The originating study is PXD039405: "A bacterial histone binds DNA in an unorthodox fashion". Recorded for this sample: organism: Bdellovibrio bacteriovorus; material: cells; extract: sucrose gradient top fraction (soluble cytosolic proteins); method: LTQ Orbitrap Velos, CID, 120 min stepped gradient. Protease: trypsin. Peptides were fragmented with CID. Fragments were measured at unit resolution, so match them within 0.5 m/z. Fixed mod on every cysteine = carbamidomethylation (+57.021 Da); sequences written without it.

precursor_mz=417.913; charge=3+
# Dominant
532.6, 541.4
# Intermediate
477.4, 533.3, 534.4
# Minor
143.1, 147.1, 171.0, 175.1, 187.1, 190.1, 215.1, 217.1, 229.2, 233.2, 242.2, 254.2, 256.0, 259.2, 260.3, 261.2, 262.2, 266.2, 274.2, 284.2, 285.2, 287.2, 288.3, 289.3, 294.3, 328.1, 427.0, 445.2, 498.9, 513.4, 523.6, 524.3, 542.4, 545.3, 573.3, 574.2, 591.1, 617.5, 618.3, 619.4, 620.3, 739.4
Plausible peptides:
#1 AVQTIGHWVLK, high, 99%
Modified residues: none
Calculated monoisotopic mass: 1250.7135 Da
Matched intensity: 52%
Bonds covered: 5 of 10
Protein: Carboxylesterase (B9G79_16905, A0A1Z3NCG0)
Neutral mass: 1250.717 Da
Residues whose order the peaks leave open: I5-H7, W8-K11
Ions assigned: a2 143.1, b2 171.0, y7^2 427.0, y8^2 477.4, y9-NH3^2 533.3, y9^2 541.4, y4 545.3, y10^2 591.1